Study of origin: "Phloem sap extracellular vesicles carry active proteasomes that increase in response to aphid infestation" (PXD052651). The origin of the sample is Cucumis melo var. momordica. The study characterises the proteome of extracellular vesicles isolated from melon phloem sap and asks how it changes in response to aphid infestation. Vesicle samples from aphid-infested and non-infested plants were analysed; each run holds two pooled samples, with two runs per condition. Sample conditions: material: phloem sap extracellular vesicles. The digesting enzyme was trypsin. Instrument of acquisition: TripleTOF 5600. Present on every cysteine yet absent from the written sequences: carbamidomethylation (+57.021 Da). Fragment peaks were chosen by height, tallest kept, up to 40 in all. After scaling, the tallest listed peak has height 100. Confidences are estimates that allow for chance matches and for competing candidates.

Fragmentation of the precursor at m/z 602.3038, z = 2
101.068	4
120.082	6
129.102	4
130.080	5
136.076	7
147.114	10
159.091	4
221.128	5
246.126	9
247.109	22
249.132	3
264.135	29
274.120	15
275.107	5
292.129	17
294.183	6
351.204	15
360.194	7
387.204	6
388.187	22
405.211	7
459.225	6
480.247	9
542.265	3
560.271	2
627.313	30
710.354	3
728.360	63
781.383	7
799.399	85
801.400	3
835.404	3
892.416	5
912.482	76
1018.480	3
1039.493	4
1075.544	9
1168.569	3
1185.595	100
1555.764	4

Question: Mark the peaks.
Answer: immonium F 120.082; y1-H2O 129.102; immonium Y 136.076; y1 147.114; a2 264.135; b2-H2O 274.120; b2-NH3 275.107; b2 292.129; y2 294.183; y3 351.204; b3-H2O 387.204; b3-NH3 388.187; b3 405.211; b4-NH3 459.225; y4 480.247; b5-NH3 560.271; y5 627.313; y6-H2O 710.354; y6 728.360; y7-H2O 781.383; y7 799.399; b7-H2O 835.404; b8-H2O 892.416; y8 912.482; b9-H2O 1039.493; y9 1075.544

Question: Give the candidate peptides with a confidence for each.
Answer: QYIATFEGFK (confidence 99%)

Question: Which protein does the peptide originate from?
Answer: Serpin-ZX (E6C27_scaffold82G006250, A0A5A7VDL5), residues 210 to 219.

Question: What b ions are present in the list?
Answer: b2 and b3.

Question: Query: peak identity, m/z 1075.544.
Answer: m/z 1075.544 is due to y9, that is, the last 9 residues (YIATFEGFK), charge 1+.